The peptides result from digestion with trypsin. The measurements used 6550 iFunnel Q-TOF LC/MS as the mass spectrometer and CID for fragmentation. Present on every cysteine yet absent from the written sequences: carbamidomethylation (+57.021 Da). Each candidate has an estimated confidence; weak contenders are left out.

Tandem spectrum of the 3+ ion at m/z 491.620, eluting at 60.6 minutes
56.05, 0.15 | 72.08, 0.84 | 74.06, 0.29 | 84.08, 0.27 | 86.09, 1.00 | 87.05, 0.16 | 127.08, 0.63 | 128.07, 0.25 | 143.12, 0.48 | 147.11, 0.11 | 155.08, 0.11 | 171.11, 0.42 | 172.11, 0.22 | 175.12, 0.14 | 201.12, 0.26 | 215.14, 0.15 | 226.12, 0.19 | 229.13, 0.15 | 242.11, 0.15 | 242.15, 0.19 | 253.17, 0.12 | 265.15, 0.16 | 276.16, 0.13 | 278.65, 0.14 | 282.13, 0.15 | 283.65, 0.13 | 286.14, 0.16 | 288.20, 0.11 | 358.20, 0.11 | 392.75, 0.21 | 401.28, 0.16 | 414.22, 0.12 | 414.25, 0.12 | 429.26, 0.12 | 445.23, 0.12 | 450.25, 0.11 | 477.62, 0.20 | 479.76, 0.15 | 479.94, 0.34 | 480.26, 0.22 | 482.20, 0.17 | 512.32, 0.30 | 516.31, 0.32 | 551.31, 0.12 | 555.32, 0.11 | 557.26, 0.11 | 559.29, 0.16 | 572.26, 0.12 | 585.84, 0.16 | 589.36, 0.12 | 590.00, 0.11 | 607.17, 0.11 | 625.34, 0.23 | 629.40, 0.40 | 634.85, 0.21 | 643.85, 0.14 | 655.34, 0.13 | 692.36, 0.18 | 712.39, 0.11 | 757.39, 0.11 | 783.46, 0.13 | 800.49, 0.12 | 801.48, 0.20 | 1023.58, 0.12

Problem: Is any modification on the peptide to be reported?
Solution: Yes, list carbamylation on K9.

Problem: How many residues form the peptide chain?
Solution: 14 residues long.

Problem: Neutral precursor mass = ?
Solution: Using (m/z − 1.00728) × 3, the mass is 1471.838 Da.

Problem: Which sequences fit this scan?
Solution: VAATASTAK(+43.01)LDLLR
Reliability: probable
Competing matches: none

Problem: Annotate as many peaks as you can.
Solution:
- 72.08: imm(V)
- 74.06: imm(T)
- 86.09: imm(L/I)
- 143.12: a2
- 171.11: b2
- 175.12: y1
- 242.15: b3
- 288.20: y2
- 401.28: y3
- 414.22: b9-NH3++
- 516.31: y4
- 629.40: y5
- 655.34: b8-H2O
- 783.46: y6-NH3
- 800.49: y6

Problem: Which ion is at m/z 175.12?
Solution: The annotation at m/z 175.12 is y1, which stands for the last residue (R), charge 1+.

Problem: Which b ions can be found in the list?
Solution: b2 and b3.

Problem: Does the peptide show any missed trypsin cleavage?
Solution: Count: 0.

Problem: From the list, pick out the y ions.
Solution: y1, y2, y3, y4, y5 and y6.